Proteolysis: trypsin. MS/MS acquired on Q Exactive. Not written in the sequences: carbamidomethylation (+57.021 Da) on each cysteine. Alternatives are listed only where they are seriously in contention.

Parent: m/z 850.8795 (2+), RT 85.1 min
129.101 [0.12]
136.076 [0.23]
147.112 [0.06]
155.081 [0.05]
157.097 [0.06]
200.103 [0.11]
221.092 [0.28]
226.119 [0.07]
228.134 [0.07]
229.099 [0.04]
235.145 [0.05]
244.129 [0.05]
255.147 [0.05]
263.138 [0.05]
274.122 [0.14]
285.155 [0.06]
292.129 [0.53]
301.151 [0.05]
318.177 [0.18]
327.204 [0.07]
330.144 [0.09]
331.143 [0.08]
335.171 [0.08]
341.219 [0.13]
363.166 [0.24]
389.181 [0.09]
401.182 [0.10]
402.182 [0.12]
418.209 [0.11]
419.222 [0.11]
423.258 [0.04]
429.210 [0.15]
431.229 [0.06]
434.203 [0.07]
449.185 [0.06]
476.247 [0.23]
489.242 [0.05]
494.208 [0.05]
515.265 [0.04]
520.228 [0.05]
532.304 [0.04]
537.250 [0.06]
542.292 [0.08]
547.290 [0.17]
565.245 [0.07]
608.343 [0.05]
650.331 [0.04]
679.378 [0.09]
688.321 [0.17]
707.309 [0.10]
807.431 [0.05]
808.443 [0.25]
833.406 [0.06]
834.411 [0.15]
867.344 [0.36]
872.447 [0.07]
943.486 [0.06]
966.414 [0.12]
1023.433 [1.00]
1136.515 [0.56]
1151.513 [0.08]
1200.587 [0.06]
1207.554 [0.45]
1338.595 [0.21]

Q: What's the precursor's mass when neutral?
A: 1699.744 Da, where the mass equals 2 times (m/z − 1.00728).

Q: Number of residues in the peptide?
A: Length: 17 residues.

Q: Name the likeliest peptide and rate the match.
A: YGAAMALGVCCAGTGNK
Probability correct: 99%
Other candidates: n/a

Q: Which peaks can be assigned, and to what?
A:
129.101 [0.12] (y1-H2O)
136.076 [0.23] (Imm-Y)
147.112 [0.06] (y1)
155.081 [0.05] (none)
157.097 [0.06] (internal GV)
200.103 [0.11] (internal GAA)
221.092 [0.28] (b2)
226.119 [0.07] (none)
228.134 [0.07] (none)
229.099 [0.04] (none)
235.145 [0.05] (none)
244.129 [0.05] (y2-NH3)
255.147 [0.05] (none)
263.138 [0.05] (none)
274.122 [0.14] (b3-H2O)
285.155 [0.06] (none)
292.129 [0.53] (b3)
301.151 [0.05] (y3-NH3)
318.177 [0.18] (y3)
327.204 [0.07] (none)
330.144 [0.09] (none)
331.143 [0.08] (internal GAAM)
335.171 [0.08] (a4)
341.219 [0.13] (internal ALGV)
363.166 [0.24] (b4)
389.181 [0.09] (none)
401.182 [0.10] (none)
402.182 [0.12] (none)
418.209 [0.11] (none)
419.222 [0.11] (y4)
423.258 [0.04] (none)
429.210 [0.15] (none)
431.229 [0.06] (none)
434.203 [0.07] (none)
449.185 [0.06] (none)
476.247 [0.23] (y5)
489.242 [0.05] (none)
494.208 [0.05] (b5)
515.265 [0.04] (none)
520.228 [0.05] (none)
532.304 [0.04] (none)
537.250 [0.06] (a6)
542.292 [0.08] (none)
547.290 [0.17] (y6)
565.245 [0.07] (b6)
608.343 [0.05] (none)
650.331 [0.04] (none)
679.378 [0.09] (none)
688.321 [0.17] (none)
707.309 [0.10] (y7)
807.431 [0.05] (none)
808.443 [0.25] (none)
833.406 [0.06] (none)
834.411 [0.15] (b9)
867.344 [0.36] (y8)
872.447 [0.07] (none)
943.486 [0.06] (none)
966.414 [0.12] (y9)
1023.433 [1.00] (y10)
1136.515 [0.56] (y11)
1151.513 [0.08] (none)
1200.587 [0.06] (none)
1207.554 [0.45] (y12)
1338.595 [0.21] (y13)

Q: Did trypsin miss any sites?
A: None.

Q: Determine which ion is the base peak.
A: The signal at m/z 1023.433 corresponds to y10, namely the last 10 residues (GVCCAGTGNK), charge 1+.

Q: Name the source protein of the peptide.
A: 26S proteasome non-ATPase regulatory subunit 1 (Psmd1, O88761), residues 650 to 666.